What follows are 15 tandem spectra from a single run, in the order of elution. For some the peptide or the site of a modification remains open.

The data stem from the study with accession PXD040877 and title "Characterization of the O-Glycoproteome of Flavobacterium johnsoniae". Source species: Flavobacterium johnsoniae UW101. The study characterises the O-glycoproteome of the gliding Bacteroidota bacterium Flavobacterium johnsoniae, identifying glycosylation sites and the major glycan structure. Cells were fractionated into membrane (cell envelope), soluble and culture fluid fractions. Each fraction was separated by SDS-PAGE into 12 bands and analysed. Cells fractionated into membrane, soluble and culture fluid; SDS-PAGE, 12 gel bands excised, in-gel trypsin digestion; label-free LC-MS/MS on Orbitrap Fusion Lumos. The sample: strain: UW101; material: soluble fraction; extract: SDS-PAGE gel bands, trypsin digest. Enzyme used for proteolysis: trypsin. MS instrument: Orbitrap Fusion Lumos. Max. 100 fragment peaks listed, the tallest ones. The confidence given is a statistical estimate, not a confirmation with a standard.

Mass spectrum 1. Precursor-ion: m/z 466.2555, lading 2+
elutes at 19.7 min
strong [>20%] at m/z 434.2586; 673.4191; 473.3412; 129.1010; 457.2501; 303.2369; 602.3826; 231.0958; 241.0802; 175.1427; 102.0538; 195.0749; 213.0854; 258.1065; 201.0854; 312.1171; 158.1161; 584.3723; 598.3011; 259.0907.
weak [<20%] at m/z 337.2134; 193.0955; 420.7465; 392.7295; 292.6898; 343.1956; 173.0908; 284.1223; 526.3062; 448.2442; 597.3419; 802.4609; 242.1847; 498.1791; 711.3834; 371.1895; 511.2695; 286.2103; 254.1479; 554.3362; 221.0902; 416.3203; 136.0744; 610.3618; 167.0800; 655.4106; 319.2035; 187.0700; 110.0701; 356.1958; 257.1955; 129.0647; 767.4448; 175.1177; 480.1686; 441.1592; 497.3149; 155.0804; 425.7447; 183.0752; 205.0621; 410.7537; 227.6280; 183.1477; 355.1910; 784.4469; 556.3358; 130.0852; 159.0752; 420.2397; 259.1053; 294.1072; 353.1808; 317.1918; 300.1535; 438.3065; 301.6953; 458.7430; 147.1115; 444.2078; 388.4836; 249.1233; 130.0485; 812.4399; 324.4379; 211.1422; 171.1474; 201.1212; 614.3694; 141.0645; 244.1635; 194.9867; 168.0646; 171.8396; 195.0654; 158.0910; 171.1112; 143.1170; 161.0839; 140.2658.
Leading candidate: EEAEGLK[Dimethyl]K
ID confidence: 70%
Other contenders: EEAEGLKK[Dimethyl] (20%)
The fragments leave the site open.
What each peak is, assuming the first: 147.1115 is y1 | 303.2369 is y2 | 416.3203 is y3 | 473.3412 is y4 | 602.3826 is y5 | 301.6953 is y5(2+) | 673.4191 is y6 | 337.2134 is y6(2+) | 802.4609 is y7 | 259.0907 is b2 | 129.1010 is y1-H2O | 130.0852 is y1-NH3 | 286.2103 is y2-NH3 | 584.3723 is y5-H2O | 292.6898 is y5-H2O(2+) | 655.4106 is y6-H2O | 784.4469 is y7-H2O | 392.7295 is y7-H2O(2+) | 241.0802 is b2-H2O | 312.1171 is b3-H2O | 441.1592 is b4-H2O | 498.1791 is b5-H2O | 102.0538 is a1 | 231.0958 is a2 | 457.2501 is precursor-H2O(2+) | 143.1170 is internal GL-CO | 159.0752 is internal EG-CO | 171.1112 is internal GL | 173.0908 is internal EA-CO | 183.0752 is internal EA-H2O | 187.0700 is internal EG | 201.0854 is internal EA | 258.1065 is internal AEG | 300.1535 is internal EGL | 371.1895 is internal AEGL

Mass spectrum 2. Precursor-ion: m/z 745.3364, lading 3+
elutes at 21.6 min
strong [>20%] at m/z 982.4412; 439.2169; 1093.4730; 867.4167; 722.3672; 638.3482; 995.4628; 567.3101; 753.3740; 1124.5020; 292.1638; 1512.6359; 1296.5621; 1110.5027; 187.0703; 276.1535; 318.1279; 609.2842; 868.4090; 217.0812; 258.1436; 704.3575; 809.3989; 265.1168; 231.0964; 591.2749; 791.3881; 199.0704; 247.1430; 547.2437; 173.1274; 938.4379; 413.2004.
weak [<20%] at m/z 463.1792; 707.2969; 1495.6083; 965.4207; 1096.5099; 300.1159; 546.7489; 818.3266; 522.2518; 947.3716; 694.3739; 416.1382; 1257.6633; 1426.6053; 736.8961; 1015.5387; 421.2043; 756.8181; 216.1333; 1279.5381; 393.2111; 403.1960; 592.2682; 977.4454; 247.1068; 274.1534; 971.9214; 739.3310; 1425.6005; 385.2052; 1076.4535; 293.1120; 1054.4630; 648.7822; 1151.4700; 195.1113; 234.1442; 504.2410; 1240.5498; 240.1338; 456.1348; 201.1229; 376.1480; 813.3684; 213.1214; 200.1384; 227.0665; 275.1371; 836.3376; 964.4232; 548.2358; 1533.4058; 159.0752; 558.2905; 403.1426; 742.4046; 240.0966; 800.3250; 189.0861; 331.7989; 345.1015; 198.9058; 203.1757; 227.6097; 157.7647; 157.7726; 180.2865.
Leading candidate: KYTESISEGEQNN[Deamidated]DAKYEK
ID confidence: 55%
Other contenders: KYTESISEGEQN[Deamidated]NDAKYEK (45%)
The fragments leave the site open.
What each peak is, assuming the first: 276.1535 is y2 | 439.2169 is y3 | 567.3101 is y4 | 638.3482 is y5 | 753.3740 is y6 | 982.4412 is y8 | 1110.5027 is y9 | 1296.5621 is y11 | 648.7822 is y11(2+) | 1425.6005 is y12 | 1512.6359 is y13 | 756.8181 is y13(2+) | 813.3684 is y14(2+) | 971.9214 is y17(2+) | 292.1638 is b2 | 393.2111 is b3 | 522.2518 is b4 | 609.2842 is b5 | 722.3672 is b6 | 809.3989 is b7 | 938.4379 is b8 | 995.4628 is b9 | 1124.5020 is b10 | 258.1436 is y2-H2O | 421.2043 is y3-H2O | 964.4232 is y8-H2O | 965.4207 is y8-NH3 | 1093.4730 is y9-NH3 | 546.7489 is y9-H2O(2+) | 547.2437 is y9-NH3(2+) | 1279.5381 is y11-NH3 | 1495.6083 is y13-NH3 | 274.1534 is b2-H2O | 275.1371 is b2-NH3 | 504.2410 is b4-H2O | 591.2749 is b5-H2O | 704.3575 is b6-H2O | 791.3881 is b7-H2O | 977.4454 is b9-H2O | 694.3739 is a6 | 1096.5099 is a10 | 739.3310 is precursor-H2O(3+) | 159.0752 is internal EG-CO | 173.1274 is internal SI-CO | 187.0703 is internal EG | 189.0861 is internal ES-CO | 199.0704 is internal ES-H2O | 200.1384 is internal AK | 201.1229 is internal SI | 217.0812 is internal ES | 231.0964 is internal TE | 247.1068 is internal YT-H2O | 265.1168 is internal YT | 293.1120 is internal YE | 300.1159 is internal TES-H2O | 318.1279 is internal TES | 345.1015 is internal NN[Deamidated]D | 403.1426 is internal SEGE | 416.1382 is internal NN[Deamidated]DA | 1426.6053 is y12 13C

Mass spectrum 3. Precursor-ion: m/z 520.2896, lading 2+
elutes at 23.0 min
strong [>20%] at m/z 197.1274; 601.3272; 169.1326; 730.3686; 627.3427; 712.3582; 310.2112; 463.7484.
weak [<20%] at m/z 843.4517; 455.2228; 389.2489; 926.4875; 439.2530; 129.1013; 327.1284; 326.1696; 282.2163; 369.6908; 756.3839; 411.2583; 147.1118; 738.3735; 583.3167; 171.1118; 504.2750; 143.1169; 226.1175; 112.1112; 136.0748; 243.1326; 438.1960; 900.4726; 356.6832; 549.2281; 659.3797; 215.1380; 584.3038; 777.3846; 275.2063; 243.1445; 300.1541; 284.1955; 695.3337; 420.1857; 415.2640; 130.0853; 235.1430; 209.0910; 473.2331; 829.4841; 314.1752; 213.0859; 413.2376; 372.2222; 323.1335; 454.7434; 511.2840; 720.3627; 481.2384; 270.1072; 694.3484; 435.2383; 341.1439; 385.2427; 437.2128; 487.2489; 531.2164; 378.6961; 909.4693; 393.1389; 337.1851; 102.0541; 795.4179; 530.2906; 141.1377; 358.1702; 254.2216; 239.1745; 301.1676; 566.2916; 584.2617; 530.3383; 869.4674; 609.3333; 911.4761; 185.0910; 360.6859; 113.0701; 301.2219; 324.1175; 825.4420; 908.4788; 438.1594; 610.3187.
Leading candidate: unassigned

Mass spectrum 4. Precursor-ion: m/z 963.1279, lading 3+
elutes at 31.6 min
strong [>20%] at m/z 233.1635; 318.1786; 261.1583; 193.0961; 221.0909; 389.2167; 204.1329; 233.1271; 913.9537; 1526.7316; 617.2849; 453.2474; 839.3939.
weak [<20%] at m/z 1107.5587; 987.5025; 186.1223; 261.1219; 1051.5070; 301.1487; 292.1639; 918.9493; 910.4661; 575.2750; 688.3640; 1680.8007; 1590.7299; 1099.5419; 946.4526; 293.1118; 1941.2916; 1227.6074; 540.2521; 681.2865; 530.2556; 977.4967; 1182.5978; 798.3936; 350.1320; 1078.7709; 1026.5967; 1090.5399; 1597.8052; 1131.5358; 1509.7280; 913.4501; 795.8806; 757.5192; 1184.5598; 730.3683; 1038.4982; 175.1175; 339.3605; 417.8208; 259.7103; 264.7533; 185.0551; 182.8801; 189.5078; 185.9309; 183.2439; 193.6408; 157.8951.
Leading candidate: FIGYEPYKGEIPGRNN[Deamidated]GSLISM[Oxidation]ENGK
ID confidence: 75%
Other contenders: FIGYEPYKGEIPGRN[Deamidated]NGSLISM[Oxidation]ENGK (5%)
What each peak is, assuming the first: 204.1329 is y2 | 681.2865 is y6 | 1051.5070 is y10 | 795.8806 is y15(2+) | 261.1583 is b2 | 318.1786 is b3 | 1184.5598 is b10 | 918.9493 is b16(2+) | 186.1223 is y2-H2O | 301.1487 is y3-NH3 | 530.2556 is y5-CH4SO | 617.2849 is y6-CH4SO | 730.3683 is y7-CH4SO | 987.5025 is y10-CH4SO | 1038.4982 is b9-NH3 | 233.1635 is a2 | 350.1320 is internal GYE | 389.2167 is internal PYK | 540.2521 is internal PGRNN[Deamidated] | 688.3640 is internal PYKGEI

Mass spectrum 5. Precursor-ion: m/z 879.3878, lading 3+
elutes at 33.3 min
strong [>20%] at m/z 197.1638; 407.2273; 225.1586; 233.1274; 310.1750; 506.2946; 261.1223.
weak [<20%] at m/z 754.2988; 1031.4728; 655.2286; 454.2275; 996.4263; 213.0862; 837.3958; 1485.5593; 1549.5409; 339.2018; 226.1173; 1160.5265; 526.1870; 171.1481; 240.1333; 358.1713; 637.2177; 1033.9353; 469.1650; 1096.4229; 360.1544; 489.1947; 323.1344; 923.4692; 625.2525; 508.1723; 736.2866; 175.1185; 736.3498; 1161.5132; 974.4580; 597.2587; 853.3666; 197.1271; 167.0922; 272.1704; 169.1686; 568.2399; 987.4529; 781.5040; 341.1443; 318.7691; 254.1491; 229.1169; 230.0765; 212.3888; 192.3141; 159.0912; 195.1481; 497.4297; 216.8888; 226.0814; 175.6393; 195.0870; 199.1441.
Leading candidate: [Delta:H(2)C(2)]-VVNDKPDFEC[Carbamidomethyl]M[Oxidation]VEGHTDDVPYK
ID confidence: 85%
Intensity explained: 63%
What each peak is: 310.1750 is y2 | 407.2273 is y3 | 506.2946 is y4 | 736.3498 is y6 | 837.3958 is y7 | 974.4580 is y8 | 1031.4728 is y9 | 1160.5265 is y10 | 225.1586 is b2 | 339.2018 is b3 | 454.2275 is b4 | 197.1638 is a2 | 167.0922 is internal GH-CO | 195.0870 is internal GH | 197.1271 is internal VP | 213.0862 is internal PD | 229.1169 is internal VE | 230.0765 is internal ND | 233.1274 is internal PY-CO | 261.1223 is internal PY | 358.1713 is internal NDK | 360.1544 is internal PDF | 469.1650 is internal HTDD | 489.1947 is internal PDFE

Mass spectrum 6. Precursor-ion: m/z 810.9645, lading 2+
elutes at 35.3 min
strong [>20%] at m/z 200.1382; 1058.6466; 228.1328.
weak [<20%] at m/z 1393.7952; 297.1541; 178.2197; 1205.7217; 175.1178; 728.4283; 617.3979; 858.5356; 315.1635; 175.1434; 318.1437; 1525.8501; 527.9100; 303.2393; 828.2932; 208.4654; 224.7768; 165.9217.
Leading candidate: NISTFSLLQNSLKK[Dimethyl]
ID confidence: 65%
Other contenders: NISTFSLLQNSLK[Dimethyl]K (25%)
The fragments leave the site open.
What each peak is, assuming the first: 175.1434 is y1 | 303.2393 is y2 | 617.3979 is y5 | 858.5356 is y7 | 1058.6466 is y9 | 1205.7217 is y10 | 1393.7952 is y12 | 228.1328 is b2 | 315.1635 is b3 | 728.4283 is y6-NH3 | 297.1541 is b3-H2O | 200.1382 is a2

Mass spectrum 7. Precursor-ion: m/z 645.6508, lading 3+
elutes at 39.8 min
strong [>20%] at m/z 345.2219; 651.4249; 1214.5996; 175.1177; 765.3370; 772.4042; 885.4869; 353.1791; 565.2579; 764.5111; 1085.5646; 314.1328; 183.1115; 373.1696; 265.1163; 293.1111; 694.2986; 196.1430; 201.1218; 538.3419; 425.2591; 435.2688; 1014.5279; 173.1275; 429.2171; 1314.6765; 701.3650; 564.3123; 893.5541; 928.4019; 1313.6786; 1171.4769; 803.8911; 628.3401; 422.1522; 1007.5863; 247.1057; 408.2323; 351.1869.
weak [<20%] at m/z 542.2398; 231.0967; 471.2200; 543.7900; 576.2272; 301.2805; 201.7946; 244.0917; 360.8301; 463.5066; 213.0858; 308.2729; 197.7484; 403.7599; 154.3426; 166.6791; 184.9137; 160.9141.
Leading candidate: VTEYEVEAELAHEFIR
ID confidence: 99%
Intensity explained: 35%
What each peak is: 175.1177 is y1 | 435.2688 is y3 | 564.3123 is y4 | 701.3650 is y5 | 351.1869 is y5(2+) | 772.4042 is y6 | 885.4869 is y7 | 1014.5279 is y8 | 1085.5646 is y9 | 1214.5996 is y10 | 1313.6786 is y11 | 201.1218 is b2 | 183.1115 is b2-H2O | 173.1275 is a2 | 422.1522 is internal EYE | 1314.6765 is y11 13C

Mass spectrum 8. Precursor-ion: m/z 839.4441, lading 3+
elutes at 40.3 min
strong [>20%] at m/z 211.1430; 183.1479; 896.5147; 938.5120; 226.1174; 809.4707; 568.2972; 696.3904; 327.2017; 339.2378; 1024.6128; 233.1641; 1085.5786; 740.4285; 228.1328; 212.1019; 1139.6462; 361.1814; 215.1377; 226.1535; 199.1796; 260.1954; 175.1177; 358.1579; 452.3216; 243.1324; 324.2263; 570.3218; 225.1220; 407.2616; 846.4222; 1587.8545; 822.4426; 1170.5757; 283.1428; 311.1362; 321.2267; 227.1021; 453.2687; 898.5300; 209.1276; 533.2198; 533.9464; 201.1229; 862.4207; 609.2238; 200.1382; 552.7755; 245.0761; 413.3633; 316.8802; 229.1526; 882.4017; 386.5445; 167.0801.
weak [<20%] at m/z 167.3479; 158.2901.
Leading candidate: KPLIEDIEFYEDKGVK[Acetyl]YFIK
ID confidence: 90%
Intensity explained: 43%
What each peak is: 260.1954 is y2 | 407.2616 is y3 | 570.3218 is y4 | 740.4285 is y5 | 896.5147 is y7 | 1024.6128 is y8 | 1139.6462 is y9 | 226.1535 is b2 | 339.2378 is b3 | 452.3216 is b4 | 696.3904 is b6 | 809.4707 is b7 | 938.5120 is b8 | 1085.5786 is b9 | 209.1276 is b2-NH3 | 321.2267 is b3-H2O | 324.2263 is internal PLI | 327.2017 is internal GVK[Acetyl] | 358.1579 is internal IED | 453.2687 is internal PLIE | 568.2972 is internal PLIED

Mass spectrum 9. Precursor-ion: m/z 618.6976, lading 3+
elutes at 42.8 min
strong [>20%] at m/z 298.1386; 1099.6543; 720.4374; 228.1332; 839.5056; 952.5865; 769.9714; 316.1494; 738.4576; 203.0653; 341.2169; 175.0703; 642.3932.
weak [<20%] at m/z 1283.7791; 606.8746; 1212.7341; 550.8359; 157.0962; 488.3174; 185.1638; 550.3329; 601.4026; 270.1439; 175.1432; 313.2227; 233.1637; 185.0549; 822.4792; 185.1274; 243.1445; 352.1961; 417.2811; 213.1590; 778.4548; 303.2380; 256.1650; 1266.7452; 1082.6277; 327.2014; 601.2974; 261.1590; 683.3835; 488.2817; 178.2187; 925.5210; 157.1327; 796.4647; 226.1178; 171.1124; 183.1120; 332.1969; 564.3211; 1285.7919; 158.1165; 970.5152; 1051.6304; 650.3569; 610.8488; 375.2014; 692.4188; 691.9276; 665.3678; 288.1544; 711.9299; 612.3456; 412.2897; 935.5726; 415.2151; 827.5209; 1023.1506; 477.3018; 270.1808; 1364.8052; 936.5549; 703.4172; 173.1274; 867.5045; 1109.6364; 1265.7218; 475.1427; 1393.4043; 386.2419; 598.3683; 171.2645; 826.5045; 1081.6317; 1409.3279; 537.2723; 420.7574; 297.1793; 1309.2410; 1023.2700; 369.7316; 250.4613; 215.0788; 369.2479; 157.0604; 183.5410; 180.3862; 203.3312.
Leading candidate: DSLVGVALFLTHLANKK[Dimethyl]
ID confidence: 90%
Intensity explained: 78%
What each peak is: 175.1432 is y1 | 303.2380 is y2 | 417.2811 is y3 | 488.3174 is y4 | 601.4026 is y5 | 738.4576 is y6 | 369.7316 is y6(2+) | 839.5056 is y7 | 952.5865 is y8 | 1099.6543 is y9 | 550.3329 is y9(2+) | 1212.7341 is y10 | 606.8746 is y10(2+) | 1283.7791 is y11 | 642.3932 is y11(2+) | 691.9276 is y12(2+) | 720.4374 is y13(2+) | 769.9714 is y14(2+) | 203.0653 is b2 | 316.1494 is b3 | 415.2151 is b4 | 157.1327 is y1-H2O | 158.1165 is y1-NH3 | 822.4792 is y7-NH3 | 1082.6277 is y9-NH3 | 1266.7452 is y11-NH3 | 711.9299 is y13-NH3(2+) | 185.0549 is b2-H2O | 298.1386 is b3-H2O | 175.0703 is a2 | 288.1544 is a3 | 157.0962 is internal VG | 171.1124 is internal VA | 185.1274 is internal AL | 185.1638 is internal LV-CO | 213.1590 is internal LV | 228.1332 is internal GVA | 233.1637 is internal LF-CO | 243.1445 is internal NK | 256.1650 is internal VGV | 261.1590 is internal LF | 270.1808 is internal LVG | 327.2014 is internal VGVA | 332.1969 is internal ALF | 341.2169 is internal GVAL | 352.1961 is internal LTH | 369.2479 is internal LVGV | 550.8359 is y9(2+) 13C

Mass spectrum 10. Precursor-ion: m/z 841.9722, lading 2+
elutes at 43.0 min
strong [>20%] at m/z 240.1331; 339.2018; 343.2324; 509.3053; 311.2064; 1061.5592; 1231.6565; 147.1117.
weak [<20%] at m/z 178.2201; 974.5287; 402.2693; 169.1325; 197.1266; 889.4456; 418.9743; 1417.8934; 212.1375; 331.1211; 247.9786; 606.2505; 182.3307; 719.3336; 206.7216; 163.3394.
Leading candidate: [Delta:H(2)C(2)]-GGVVIGISDQFQIPVK
ID confidence: 90%
Intensity explained: 76%
What each peak is: 147.1117 is y1 | 343.2324 is y3 | 974.5287 is y8 | 1061.5592 is y9 | 1231.6565 is y11 | 240.1331 is b3 | 339.2018 is b4 | 509.3053 is b6 | 212.1375 is a3 | 311.2064 is a4 | 169.1325 is internal PV-CO | 197.1266 is internal PV | 331.1211 is internal SDQ

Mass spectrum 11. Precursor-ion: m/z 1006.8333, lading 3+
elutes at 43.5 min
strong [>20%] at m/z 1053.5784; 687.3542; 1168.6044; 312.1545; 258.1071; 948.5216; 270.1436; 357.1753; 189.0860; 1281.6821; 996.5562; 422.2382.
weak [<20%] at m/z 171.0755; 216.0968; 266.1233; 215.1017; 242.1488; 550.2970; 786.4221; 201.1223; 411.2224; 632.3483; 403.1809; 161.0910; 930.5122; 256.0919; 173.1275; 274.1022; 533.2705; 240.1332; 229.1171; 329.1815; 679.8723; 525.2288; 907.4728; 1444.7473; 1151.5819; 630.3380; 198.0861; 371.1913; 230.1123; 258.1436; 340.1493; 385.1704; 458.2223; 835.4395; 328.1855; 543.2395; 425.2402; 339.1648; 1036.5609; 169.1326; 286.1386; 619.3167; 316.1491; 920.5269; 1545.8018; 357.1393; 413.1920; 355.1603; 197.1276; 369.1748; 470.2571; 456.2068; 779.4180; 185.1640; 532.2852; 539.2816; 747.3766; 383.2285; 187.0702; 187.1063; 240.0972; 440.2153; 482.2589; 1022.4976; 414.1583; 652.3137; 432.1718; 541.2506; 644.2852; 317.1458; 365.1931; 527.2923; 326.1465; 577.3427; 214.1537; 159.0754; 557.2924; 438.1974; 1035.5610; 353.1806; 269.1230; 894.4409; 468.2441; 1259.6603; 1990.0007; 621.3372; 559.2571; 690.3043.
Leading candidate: STVDASIQEVLDTNTYIN[Deamidated]GPLVHQFQK
ID confidence: 90%
Intensity explained: 53%
What each peak is: 422.2382 is y3 | 550.2970 is y4 | 687.3542 is y5 | 786.4221 is y6 | 996.5562 is y8 | 1053.5784 is y9 | 527.2923 is y9(2+) | 1168.6044 is y10 | 1281.6821 is y11 | 1444.7473 is y12 | 1545.8018 is y13 | 189.0860 is b2 | 403.1809 is b4 | 258.1436 is y2-NH3 | 532.2852 is y4-H2O | 533.2705 is y4-NH3 | 1036.5609 is y9-NH3 | 1151.5819 is y10-NH3 | 171.0755 is b2-H2O | 270.1436 is b3-H2O | 385.1704 is b4-H2O | 456.2068 is b5-H2O | 543.2395 is b6-H2O | 161.0910 is a2 | 256.0919 is internal DAS-H2O | 274.1022 is internal DAS | 286.1386 is internal VDA | 316.1491 is internal TVD | 317.1458 is internal TNT | 328.1855 is internal VLD | 329.1815 is internal SIQ | 339.1648 is internal QEV-H2O | 353.1806 is internal IQE-H2O | 357.1753 is internal QEV | 365.1931 is internal VHQ | 371.1913 is internal IQE | 413.1920 is internal HQF | 432.1718 is internal DTNT | 458.2223 is internal SIQE | 470.2571 is internal IQEV | 541.2506 is internal HQFQ

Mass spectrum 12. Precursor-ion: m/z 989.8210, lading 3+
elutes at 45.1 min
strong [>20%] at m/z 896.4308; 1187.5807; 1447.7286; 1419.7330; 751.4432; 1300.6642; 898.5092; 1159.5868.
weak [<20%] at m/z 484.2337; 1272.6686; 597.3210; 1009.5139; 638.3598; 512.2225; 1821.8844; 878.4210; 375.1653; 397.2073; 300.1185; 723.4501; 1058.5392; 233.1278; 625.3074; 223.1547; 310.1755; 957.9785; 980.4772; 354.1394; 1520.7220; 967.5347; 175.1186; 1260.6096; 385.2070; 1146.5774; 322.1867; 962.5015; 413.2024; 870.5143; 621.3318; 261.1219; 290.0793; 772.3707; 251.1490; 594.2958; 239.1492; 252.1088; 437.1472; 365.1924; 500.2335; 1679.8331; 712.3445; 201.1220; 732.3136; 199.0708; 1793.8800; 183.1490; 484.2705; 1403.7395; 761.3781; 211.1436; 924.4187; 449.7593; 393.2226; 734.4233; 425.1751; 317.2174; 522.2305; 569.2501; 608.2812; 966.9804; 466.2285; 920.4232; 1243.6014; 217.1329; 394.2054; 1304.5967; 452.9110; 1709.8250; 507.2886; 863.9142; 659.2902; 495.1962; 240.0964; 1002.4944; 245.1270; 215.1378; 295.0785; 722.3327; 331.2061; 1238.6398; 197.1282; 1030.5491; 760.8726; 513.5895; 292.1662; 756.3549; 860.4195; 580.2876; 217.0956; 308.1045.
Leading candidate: [Delta:H(2)C(2)]-VRELNIFC[Carbamidomethyl]EIFPYNHIPSDLSSYK
ID confidence: 90%
Intensity explained: 81%
What each peak is: 310.1755 is y2 | 397.2073 is y3 | 484.2337 is y4 | 597.3210 is y5 | 712.3445 is y6 | 896.4308 is y8 | 1009.5139 is y9 | 1146.5774 is y10 | 1260.6096 is y11 | 1520.7220 is y13 | 760.8726 is y13(2+) | 638.3598 is b5 | 751.4432 is b6 | 898.5092 is b7 | 449.7593 is b7(2+) | 1058.5392 is b8 | 1187.5807 is b9 | 594.2958 is b9(2+) | 1300.6642 is b10 | 1447.7286 is b11 | 1821.8844 is b14 | 292.1662 is y2-H2O | 466.2285 is y4-H2O | 580.2876 is y5-NH3 | 878.4210 is y8-H2O | 1243.6014 is y11-NH3 | 393.2226 is b3-H2O | 394.2054 is b3-NH3 | 507.2886 is b4-NH3 | 621.3318 is b5-NH3 | 734.4233 is b6-NH3 | 723.4501 is a6 | 870.5143 is a7 | 1030.5491 is a8 | 1159.5868 is a9 | 1272.6686 is a10 | 1419.7330 is a11 | 183.1490 is internal IP-CO | 201.1220 is internal LS | 211.1436 is internal IP | 217.1329 is internal FP-CO | 223.1547 is internal HI-CO | 233.1278 is internal PY-CO | 245.1270 is internal FP | 251.1490 is internal HI | 252.1088 is internal NH | 261.1219 is internal PY | 290.0793 is internal C[Carbamidomethyl]E | 300.1185 is internal PSD | 308.1045 is internal FC[Carbamidomethyl] | 365.1924 is internal NHI | 375.1653 is internal PYN | 413.2024 is internal IPSD | 437.1472 is internal FC[Carbamidomethyl]E | 500.2335 is internal PSDLS | 512.2225 is internal PYNH | 522.2305 is internal FPYN | 625.3074 is internal PYNHI | 761.3781 is y13(2+) 13C

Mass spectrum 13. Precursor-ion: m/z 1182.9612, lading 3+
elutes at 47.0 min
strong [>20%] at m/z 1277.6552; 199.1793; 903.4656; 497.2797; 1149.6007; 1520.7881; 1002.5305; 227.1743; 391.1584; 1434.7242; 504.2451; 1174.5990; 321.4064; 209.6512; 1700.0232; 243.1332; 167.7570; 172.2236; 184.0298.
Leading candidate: LIEQTGVIGEKIEIGGFEILEGAFVGSYVHVNK picked at isotope +1
ID confidence: 60%
What each peak is: 497.2797 is y4 | 903.4656 is y8 | 1002.5305 is y9 | 1149.6007 is y10 | 1277.6552 is y12 | 227.1743 is b2 | 199.1793 is a2 | 243.1332 is internal IE | 391.1584 is internal GGFE

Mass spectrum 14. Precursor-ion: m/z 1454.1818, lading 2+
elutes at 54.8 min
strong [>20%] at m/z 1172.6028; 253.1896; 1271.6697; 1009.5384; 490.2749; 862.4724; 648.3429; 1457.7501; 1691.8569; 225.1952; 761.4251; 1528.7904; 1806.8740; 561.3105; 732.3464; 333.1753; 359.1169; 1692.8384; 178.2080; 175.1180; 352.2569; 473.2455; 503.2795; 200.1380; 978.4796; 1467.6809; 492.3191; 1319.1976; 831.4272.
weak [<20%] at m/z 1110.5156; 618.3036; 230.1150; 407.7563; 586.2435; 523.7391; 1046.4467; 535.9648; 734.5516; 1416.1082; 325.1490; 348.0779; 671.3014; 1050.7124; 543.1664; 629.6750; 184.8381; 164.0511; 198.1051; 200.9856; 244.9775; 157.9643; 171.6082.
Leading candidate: NIN[Deamidated]GADNSIEADYAWVYFTLSAPAFR picked at isotope +1
ID confidence: 70%
Other contenders: N[Deamidated]INGADNSIEADYAWVYFTLSAPAFR picked at isotope +1 (15%)
What each peak is, assuming the first: 175.1180 is y1 | 490.2749 is y4 | 561.3105 is y5 | 648.3429 is y6 | 761.4251 is y7 | 862.4724 is y8 | 1009.5384 is y9 | 1172.6028 is y10 | 1271.6697 is y11 | 1457.7501 is y12 | 1528.7904 is y13 | 1691.8569 is y14 | 1806.8740 is y15 | 586.2435 is b6 | 473.2455 is y4-NH3 | 325.1490 is b3-H2O | 200.1380 is a2 | 359.1169 is internal N[Deamidated]GAD

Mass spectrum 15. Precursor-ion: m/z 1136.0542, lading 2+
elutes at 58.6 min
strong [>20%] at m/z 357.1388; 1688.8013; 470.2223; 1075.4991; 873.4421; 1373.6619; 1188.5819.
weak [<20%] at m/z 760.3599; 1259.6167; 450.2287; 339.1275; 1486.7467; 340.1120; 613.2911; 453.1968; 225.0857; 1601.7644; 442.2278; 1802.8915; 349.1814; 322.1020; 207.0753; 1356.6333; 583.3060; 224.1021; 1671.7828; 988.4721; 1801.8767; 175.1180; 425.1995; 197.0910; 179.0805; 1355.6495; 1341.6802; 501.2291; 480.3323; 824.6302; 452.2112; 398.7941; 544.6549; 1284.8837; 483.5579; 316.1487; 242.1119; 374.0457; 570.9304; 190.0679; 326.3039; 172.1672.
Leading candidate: [Acetyl]-QADLISDINALSDIFYTSSR
ID confidence: 35%
What each peak is: 175.1180 is y1 | 349.1814 is y3 | 450.2287 is y4 | 613.2911 is y5 | 760.3599 is y6 | 873.4421 is y7 | 988.4721 is y8 | 1075.4991 is y9 | 1188.5819 is y10 | 1259.6167 is y11 | 1373.6619 is y12 | 1486.7467 is y13 | 1601.7644 is y14 | 1688.8013 is y15 | 1801.8767 is y16 | 242.1119 is b2 | 357.1388 is b3 | 470.2223 is b4 | 583.3060 is b5 | 1355.6495 is y12-H2O | 1356.6333 is y12-NH3 | 1671.7828 is y15-NH3 | 224.1021 is b2-H2O | 225.0857 is b2-NH3 | 339.1275 is b3-H2O | 340.1120 is b3-NH3 | 452.2112 is b4-H2O | 453.1968 is b4-NH3 | 442.2278 is a4 | 316.1487 is internal ISD | 1802.8915 is y16 13C